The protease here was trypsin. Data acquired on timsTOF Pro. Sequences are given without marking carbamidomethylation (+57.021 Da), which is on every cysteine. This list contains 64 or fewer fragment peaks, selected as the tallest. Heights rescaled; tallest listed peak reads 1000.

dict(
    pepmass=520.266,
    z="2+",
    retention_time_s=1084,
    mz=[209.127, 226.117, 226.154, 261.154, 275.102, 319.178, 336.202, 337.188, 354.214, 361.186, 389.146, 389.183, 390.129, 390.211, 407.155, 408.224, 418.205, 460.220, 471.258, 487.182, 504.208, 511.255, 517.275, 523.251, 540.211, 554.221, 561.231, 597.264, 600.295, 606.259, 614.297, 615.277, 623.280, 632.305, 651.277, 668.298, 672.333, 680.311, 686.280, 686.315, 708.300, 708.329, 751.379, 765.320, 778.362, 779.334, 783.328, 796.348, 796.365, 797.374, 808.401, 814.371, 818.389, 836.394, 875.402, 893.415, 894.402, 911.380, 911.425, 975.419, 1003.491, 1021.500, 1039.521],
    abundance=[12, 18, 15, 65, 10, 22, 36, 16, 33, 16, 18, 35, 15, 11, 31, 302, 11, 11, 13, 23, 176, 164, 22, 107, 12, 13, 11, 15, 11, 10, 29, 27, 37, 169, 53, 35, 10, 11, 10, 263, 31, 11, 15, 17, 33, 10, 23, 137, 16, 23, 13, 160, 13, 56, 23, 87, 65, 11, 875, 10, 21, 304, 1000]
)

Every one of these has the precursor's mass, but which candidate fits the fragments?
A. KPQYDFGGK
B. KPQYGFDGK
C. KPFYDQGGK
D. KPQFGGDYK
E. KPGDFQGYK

A, i.e. KPQYDFGGK.

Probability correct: 0.99
Peak labels: 209.13 (b(2)-NH3); 226.12 (PQ internal); 226.15 (b(2)); 261.15 (y(3)); 336.20 (b(3)-H2O); 337.19 (b(3)-NH3); 354.21 (b(3)); 389.18 (PQY internal); 390.21 (y(4)-H2O); 407.16 (QYD internal); 408.22 (y(4)); 504.21 (PQYD internal); 511.26 (prec-H2O²⁺); 517.28 (b(4)); 523.25 (y(5)); 554.22 (QYDF internal); 614.30 (b(5)-H2O); 615.28 (b(5)-NH3); 632.31 (b(5)); 651.28 (PQYDF internal); 668.30 (y(6)-H2O); 686.32 (y(6)); 708.30 (PQYDFG internal); 796.37 (y(7)-H2O); 808.40 (a(7)); 814.37 (y(7)); 818.39 (b(7)-H2O); 836.39 (b(7)); 875.40 (b(8)-H2O); 893.42 (b(8)); 894.40 (y(8)-NH3); 911.43 (y(8)); 1039.52 (prec)